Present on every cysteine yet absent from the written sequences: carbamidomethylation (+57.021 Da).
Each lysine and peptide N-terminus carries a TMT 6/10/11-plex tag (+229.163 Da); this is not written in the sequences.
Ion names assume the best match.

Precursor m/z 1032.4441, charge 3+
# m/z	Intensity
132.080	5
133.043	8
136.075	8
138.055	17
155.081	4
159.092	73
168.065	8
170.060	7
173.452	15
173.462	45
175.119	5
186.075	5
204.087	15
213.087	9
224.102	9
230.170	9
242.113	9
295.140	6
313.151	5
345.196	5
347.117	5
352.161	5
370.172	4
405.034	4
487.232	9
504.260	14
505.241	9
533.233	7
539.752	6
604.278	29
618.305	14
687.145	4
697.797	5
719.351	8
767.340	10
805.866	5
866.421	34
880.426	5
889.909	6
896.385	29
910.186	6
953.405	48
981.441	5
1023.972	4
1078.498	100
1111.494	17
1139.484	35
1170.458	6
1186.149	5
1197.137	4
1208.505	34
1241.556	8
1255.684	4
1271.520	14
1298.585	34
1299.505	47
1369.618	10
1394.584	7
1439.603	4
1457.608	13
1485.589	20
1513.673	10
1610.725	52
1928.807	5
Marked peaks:
y1: 175.12
y4: 504.26
y5: 618.31
y6: 719.35
y7: 866.42
y8: 981.44
y9: 1078.50
y9 2+: 539.75
y10: 1241.56
y11: 1298.59
y12: 1369.62
y14: 1513.67
y15: 1610.73
y15 2+: 805.87
b1: 345.20
b4: 604.28
b5: 767.34
b6: 896.39
b7: 953.41
b8: 1139.48
b9: 1299.51
b10: 1485.59
y4-NH3: 487.23
y16-H2O 2+: 889.91
a8: 1111.49
a9: 1271.52
a10: 1457.61
internal PG: 155.08
internal PD: 213.09
internal PGS-H2O: 224.10
internal PGS: 242.11
internal TNP-H2O: 295.14
internal TNP: 313.15
internal WC: 347.12
internal PGSAG: 370.17
internal PGSAGY: 533.23
C(cam) immonium: 133.04
Y immonium: 136.08
W immonium: 159.09
intact tag: 230.17
Best candidate: DGSDYEGWCWPGSAGYPDFTNPTMR - very strong
Mods: only the fixed ones
Chemical formula: C134[13C]4H188N33[15N]O44S2
Calculated mass: 3094.3065 Da
Intensity explained: 77%
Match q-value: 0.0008
Protein: Neutral alpha-glucosidase AB (GANAB, Q14697)
Protein positions: 494-518
Taxon: Homo sapiens

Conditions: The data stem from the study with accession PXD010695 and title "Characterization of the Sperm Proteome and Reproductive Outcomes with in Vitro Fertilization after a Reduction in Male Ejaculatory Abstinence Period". Material from Homo sapiens was analysed. Conditions of this sample: material: sperm from semen; clinical group: normal. Proteins were proteolysed with trypsin. Spectra from Orbitrap Fusion, fragmentation method HCD.